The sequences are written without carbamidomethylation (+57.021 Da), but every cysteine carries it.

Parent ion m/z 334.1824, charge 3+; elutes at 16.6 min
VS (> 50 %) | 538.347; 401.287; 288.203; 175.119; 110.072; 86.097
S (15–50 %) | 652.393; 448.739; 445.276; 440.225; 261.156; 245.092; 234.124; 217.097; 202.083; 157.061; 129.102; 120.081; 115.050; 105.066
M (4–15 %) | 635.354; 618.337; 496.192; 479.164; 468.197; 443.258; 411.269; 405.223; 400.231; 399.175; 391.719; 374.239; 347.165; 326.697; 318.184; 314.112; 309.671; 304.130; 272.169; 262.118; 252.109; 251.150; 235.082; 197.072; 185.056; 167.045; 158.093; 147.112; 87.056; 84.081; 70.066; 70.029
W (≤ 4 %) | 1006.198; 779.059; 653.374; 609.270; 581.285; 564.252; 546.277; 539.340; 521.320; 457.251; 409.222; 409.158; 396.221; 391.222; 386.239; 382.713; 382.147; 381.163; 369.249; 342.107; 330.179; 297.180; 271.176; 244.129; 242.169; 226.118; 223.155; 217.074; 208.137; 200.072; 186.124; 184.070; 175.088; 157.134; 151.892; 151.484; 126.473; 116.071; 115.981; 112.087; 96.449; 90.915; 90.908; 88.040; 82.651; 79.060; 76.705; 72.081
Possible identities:
1) SNFNHILR, probability 0.99
Modifications: none
Precursor error: +0.4 ppm
Intensity explained: 62%
Backbone bonds with an ion: 7 of 7
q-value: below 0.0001
Source protein: 40S ribosomal protein S18 (SMACR_01909, A0A8S8ZZK7)
Position in protein: 9-16
Observed mass: 999.525 Da
Assignments: y4 538.35 | y3 401.29 | immonium L/I 86.10 | y2 288.20 | y1 175.12 | immonium H 110.07 | immonium F 120.08 | y7-NH3^2 448.74 | y5 652.39 | b2 202.08 | int(NF-CO) 234.12 | y5^2 326.70 | y6-NH3^2 391.72 | y5-NH3^2 318.18 | b2-NH3 185.06 | immonium N 87.06 | y6^2 400.23 | int(NH) 252.11 | int(FNH) 399.18 | int(NF) 262.12 | int(HI) 251.15 | y5-NH3 635.35 | y1-NH3 158.09 | y4-NH3 521.32 | int(HI-CO) 223.16 | y2-NH3 271.18 | y7^2 457.25 | immonium R-NH3 112.09 | b2-H2O 184.07
Probable second peptide in the scan: GKSGLLALNK (3+, m/z 334.21): y1 147.11 | b2 186.12 | y2 261.16 | b4 330.18 | y3 374.24 | b5 443.26 | y4 445.28

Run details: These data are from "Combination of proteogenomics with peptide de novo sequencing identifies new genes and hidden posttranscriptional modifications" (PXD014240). Sampled organism(s): Sordaria macrospora. Experimental condition: strain: R19027 (wild type); genotype: wild type; genome: PRJNA391581; material: mycelium; time: 7 days; medium: BMM liquid medium; method: trypsin digestion, pH 8. Protease: trypsin.